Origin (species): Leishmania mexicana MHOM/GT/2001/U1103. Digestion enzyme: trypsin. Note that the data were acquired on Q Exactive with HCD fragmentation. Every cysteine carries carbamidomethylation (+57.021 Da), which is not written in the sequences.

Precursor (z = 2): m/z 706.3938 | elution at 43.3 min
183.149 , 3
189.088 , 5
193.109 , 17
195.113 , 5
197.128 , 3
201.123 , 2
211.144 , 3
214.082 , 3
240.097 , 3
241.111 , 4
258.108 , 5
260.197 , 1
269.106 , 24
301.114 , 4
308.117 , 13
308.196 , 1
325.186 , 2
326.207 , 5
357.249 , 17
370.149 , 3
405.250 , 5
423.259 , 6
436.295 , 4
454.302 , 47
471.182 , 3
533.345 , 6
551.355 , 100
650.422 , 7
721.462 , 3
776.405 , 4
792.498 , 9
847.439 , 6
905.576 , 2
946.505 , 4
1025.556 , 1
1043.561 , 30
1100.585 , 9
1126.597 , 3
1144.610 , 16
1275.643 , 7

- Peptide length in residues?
  Residue count: 15.

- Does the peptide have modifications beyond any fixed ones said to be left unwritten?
  No, there is none to report.

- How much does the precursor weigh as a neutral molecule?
  In daltons, 1410.773, from (m/z − 1.00728) × 2.

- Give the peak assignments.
  * 260.197 = y2 +LK
* 357.249 = y3 +P
* 454.302 = y4 +P
* 551.355 = y5 +P
* 650.422 = y6 +V
* 721.462 = y7 +A
* 792.498 = y8 +A
* 905.576 = y9 +L
* 189.088 = b2 +TS
* 436.295 = y4-H2O
* 258.108 = b3-H2O
* 183.149 = int(PL-CO)
* 195.113 = int(PP)
* 197.128 = int(VP)
* 201.123 = int(SL)
* 211.144 = int(PL)
* 308.196 = int(PPL)
* 405.250 = int(PPPL)

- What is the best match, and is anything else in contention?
  * TSSSGSLAAVPPPLK (very high)
Probable co-eluting peptide: HMTPVAGAISWSR, charge 2, m/z 706.86; its peaks: b2 269.106, y7 776.405, y8 847.439, y9 946.505, y10 1043.561, y11 1144.610, y12 1275.643